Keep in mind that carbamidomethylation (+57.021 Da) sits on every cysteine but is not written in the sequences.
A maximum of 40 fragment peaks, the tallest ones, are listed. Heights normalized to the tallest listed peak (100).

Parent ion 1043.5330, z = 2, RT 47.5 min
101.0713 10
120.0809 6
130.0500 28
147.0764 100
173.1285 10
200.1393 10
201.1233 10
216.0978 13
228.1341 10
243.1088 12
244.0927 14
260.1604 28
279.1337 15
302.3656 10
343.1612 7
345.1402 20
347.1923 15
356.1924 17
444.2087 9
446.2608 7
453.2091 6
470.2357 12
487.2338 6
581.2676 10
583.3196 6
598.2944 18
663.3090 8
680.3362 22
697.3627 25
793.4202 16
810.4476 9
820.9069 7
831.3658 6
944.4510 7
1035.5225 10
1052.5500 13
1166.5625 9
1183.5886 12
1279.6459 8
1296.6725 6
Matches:
1. NLQNQVLNQMITNEVSIQ	almost certain
Modifications: none
Molecular formula: C87H148N26O31S
Error: -0.5 ppm
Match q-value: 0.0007
Neutral mass: 2085.051 Da
Termini: one end was not made by the enzyme
What each peak is:
101.0713 10 imm. Q
120.0809 6 ?
130.0500 28 y1-NH3
147.0764 100 y1
173.1285 10 internal SI-CO
200.1393 10 a2
201.1233 10 internal SI
216.0978 13 internal TN
228.1341 10 b2
243.1088 12 internal QN
244.0927 14 internal NE
260.1604 28 y2
279.1337 15 ?
302.3656 10 ?
343.1612 7 internal NEV
345.1402 20 internal TNE
347.1923 15 y3
356.1924 17 b3
444.2087 9 internal TNEV
446.2608 7 y4
453.2091 6 b4-NH3
470.2357 12 b4
487.2338 6 internal LNQM
581.2676 10 b5-NH3
583.3196 6 ?
598.2944 18 b5
663.3090 8 ?
680.3362 22 b6-NH3
697.3627 25 b6
793.4202 16 b7-NH3
810.4476 9 b7
820.9069 7 ?
831.3658 6 ?
944.4510 7 ?
1035.5225 10 b9-NH3
1052.5500 13 b9
1166.5625 9 b10-NH3
1183.5886 12 b10
1279.6459 8 b11-NH3
1296.6725 6 b11

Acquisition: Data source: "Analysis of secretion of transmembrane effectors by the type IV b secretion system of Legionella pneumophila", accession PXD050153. The sample was obtained from Legionella pneumophila. The protein sample was treated with trypsin for digestion. The instrument in this experiment was Q Exactive; ions were fragmented by HCD.